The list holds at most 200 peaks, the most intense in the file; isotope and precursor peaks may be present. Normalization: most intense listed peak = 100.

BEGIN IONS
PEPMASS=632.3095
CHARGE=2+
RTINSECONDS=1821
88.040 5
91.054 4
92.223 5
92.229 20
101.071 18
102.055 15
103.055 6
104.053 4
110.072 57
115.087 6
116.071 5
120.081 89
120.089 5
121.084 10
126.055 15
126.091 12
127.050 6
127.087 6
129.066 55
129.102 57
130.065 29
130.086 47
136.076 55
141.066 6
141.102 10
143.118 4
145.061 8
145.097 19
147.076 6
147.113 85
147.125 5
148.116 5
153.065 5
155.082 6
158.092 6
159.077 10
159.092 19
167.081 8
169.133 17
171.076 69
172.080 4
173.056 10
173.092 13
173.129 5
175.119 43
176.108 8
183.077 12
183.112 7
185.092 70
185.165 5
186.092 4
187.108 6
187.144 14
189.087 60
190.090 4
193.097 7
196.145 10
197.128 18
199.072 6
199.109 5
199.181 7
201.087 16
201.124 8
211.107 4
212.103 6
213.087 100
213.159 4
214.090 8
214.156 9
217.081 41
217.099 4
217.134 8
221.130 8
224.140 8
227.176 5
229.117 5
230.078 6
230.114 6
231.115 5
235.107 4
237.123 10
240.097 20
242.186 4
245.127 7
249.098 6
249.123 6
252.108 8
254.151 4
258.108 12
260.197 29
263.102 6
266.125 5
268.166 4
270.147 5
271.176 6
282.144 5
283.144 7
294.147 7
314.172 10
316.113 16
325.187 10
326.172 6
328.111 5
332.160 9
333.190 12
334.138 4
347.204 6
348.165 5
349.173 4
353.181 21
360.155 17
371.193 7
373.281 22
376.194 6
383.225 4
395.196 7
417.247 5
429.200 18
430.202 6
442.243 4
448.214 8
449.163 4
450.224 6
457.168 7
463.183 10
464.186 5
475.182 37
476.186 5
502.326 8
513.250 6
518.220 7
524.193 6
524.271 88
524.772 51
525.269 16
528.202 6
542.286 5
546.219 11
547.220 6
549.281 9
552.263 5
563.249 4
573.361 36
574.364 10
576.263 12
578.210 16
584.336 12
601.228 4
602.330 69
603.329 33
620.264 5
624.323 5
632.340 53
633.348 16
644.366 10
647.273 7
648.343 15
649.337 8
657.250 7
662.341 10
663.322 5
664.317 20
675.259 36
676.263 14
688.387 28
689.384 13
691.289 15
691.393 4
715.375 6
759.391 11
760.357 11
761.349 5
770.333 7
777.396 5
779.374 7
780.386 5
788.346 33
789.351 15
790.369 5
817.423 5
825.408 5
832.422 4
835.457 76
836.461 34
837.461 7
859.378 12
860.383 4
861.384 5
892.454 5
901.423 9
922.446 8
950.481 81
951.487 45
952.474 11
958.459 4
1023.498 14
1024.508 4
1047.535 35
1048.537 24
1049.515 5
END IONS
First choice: TDPDFDAELIK
Assignment confidence: almost certain, 99%
Competing matches: none in contention
Modified residues: none; Formula: C56H86N12O21; Bond coverage: 9 of 10; Organism: Drosophila melanogaster; Measured neutral mass: 1262.604 Da; Residues whose order the peaks leave open: T1-D2
Peak annotations:
| m/z | ion |
|---|---|
| 88.040 | immonium D |
| 102.055 | immonium E |
| 120.081 | immonium F |
| 121.084 | immonium F M+1 |
| 129.102 | y1-18 |
| 130.086 | y1-17 |
| 147.113 | y1 |
| 148.116 | y1 M+1 |
| 189.087 | a2 |
| 190.090 | a2 M+1 |
| 199.072 | b2-18 |
| 217.081 | b2 |
| 242.186 | y2-18 |
| 260.197 | y2 |
| 314.172 | internal AEL |
| 316.113 | internal DAE |
| 334.138 | internal FDA |
| 360.155 | internal PDF |
| 373.281 | y3 |
| 429.200 | internal DAEL |
| 430.202 | internal DAEL M+1 |
| 449.163 | internal DFDA |
| 463.183 | internal FDAE |
| 464.186 | internal FDAE M+1 |
| 475.182 | internal DPDF |
| 476.186 | internal DPDF M+1 |
| 502.326 | y4 |
| 524.271 | y9^2 |
| 524.772 | y9^2 M+1 |
| 525.269 | y9^2 M+2 |
| 546.219 | internal PDFDA |
| 547.220 | internal PDFDA M+1 |
| 573.361 | y5 |
| 574.364 | y5 M+1 |
| 675.259 | internal PDFDAE |
| 676.263 | internal PDFDAE M+1 |
| 688.387 | y6 |
| 689.384 | y6 M+1 |
| 835.457 | y7 |
| 836.461 | y7 M+1 |
| 837.461 | y7 M+2 |
| 950.481 | y8 |
| 951.487 | y8 M+1 |
| 1047.535 | y9 |
| 1048.537 | y9 M+1 |

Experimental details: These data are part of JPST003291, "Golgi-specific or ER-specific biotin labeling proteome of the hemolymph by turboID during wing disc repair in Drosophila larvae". This sample is of Drosophila melanogaster origin. The sample: material: larval hemolymph; genotype: fat body Mgat2-V5-TurboID (Golgi-targeted); treatment: wing disc ablation. Protease used: trypsin. Peptides were fragmented with HCD and the spectra were recorded on Q Exactive.